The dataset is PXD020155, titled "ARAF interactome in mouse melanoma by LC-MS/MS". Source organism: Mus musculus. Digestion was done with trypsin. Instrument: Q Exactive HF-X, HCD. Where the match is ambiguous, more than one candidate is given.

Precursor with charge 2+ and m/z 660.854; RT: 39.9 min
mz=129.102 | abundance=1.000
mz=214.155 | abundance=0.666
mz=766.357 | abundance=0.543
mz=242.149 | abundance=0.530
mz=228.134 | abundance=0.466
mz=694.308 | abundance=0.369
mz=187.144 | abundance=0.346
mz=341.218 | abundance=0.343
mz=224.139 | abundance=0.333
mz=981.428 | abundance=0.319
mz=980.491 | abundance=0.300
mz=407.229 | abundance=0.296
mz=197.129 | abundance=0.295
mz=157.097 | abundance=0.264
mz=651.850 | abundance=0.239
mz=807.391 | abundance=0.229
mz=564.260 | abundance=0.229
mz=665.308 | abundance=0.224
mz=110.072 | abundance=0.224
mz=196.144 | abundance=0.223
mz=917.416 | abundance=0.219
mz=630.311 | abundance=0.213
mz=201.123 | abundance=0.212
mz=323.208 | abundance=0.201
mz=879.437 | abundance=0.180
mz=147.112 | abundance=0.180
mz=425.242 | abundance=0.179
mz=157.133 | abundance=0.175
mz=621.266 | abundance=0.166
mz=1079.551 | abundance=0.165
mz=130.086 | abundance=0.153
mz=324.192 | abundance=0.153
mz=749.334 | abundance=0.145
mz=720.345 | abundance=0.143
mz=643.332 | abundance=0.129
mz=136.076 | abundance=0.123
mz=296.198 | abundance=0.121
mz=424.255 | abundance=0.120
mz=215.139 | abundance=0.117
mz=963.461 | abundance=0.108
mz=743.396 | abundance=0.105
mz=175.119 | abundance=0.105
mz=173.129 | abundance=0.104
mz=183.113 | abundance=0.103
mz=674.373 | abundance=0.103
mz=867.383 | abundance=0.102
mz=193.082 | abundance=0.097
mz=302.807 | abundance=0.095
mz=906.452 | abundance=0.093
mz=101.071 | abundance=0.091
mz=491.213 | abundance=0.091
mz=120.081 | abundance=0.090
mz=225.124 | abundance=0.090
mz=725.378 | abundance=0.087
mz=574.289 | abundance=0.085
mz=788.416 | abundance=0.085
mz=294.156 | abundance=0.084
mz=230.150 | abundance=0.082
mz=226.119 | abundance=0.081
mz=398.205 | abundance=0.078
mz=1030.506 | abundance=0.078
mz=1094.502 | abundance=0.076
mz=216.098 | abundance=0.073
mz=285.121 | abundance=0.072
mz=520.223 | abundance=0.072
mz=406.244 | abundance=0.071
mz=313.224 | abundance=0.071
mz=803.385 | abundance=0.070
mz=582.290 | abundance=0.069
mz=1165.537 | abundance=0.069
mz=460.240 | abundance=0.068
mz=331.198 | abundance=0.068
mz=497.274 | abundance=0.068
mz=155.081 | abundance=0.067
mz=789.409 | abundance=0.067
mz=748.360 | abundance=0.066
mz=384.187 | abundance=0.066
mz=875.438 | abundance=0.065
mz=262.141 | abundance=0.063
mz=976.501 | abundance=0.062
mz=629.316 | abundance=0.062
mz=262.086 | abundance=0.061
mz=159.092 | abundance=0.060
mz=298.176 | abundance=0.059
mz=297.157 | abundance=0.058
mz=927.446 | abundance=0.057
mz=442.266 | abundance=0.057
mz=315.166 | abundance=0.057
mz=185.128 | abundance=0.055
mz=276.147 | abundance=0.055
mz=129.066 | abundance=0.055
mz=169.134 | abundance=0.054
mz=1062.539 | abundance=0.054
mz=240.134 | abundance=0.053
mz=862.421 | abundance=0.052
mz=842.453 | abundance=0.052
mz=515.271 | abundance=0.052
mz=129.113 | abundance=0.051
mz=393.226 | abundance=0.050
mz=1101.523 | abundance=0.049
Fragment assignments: y2 (193.082), y5 (564.260), y6 (665.308), y7 (766.357), y8 (879.437), y9 (980.491), y10 (1079.551), b2 (242.149), b3 (341.218), b4 (442.266), y7-NH3 (749.334), y8-NH3 (862.421), y9-NH3 (963.461), y10-NH3 (1062.539), b2-H2O (224.139), b2-NH3 (225.124), b3-H2O (323.208), b3-NH3 (324.192), b4-H2O (424.255), b4-NH3 (425.242), a1 (101.071), a2 (214.155), a3 (313.224), parent-H2O++ (651.850), TTK internal (331.198), TTKE internal (460.240)
Assignment: QLVTITTKENSS (prob. 99%)
PTMs: none; Formula: C55H97N15O22; Monoisotopic mass: 1319.6933 Da; Matched intensity: 35%; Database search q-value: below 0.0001; Species: Mus musculus
Likely also present: GVAINM(ox)VTEEDK, 2+, precursor 661.32. Ions: y1 (147.112), b2 (157.097), b3 (228.134), y2 (262.141), y4 (520.223), y9 (1094.502), y10 (1165.537)